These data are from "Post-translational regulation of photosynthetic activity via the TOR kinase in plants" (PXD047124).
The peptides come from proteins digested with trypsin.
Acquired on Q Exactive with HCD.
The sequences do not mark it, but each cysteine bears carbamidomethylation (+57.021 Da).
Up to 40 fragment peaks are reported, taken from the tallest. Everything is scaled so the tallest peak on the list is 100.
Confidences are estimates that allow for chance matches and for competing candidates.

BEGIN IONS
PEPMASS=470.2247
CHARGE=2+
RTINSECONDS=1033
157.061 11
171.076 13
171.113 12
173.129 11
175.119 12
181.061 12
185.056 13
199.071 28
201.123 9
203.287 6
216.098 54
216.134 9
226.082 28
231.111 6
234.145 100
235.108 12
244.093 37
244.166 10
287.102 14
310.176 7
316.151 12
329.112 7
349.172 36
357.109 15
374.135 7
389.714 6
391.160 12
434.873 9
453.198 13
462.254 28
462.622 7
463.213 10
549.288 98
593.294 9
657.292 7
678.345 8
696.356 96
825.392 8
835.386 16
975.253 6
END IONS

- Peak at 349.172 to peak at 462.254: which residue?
  A gap of 113.082 fits leucine or isoleucine (L/I), residue mass 113.084.

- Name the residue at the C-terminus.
  Lysine, symbol K.

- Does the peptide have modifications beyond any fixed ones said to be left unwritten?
  No reportable modification.

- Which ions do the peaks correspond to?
  234.145 = y2, 349.172 = y3, 462.254 = y4, 549.288 = y5, 696.356 = y6, 825.392 = y7, 244.093 = b2, 391.160 = b3, 216.134 = y2-H2O, 678.345 = y6-H2O, 226.082 = b2-H2O, 374.135 = b3-NH3, 216.098 = a2, 173.129 = int SL-CO, 201.123 = int SL, 235.108 = int FS, 316.151 = int SLD

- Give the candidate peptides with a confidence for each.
  NEFSLDSK [99%]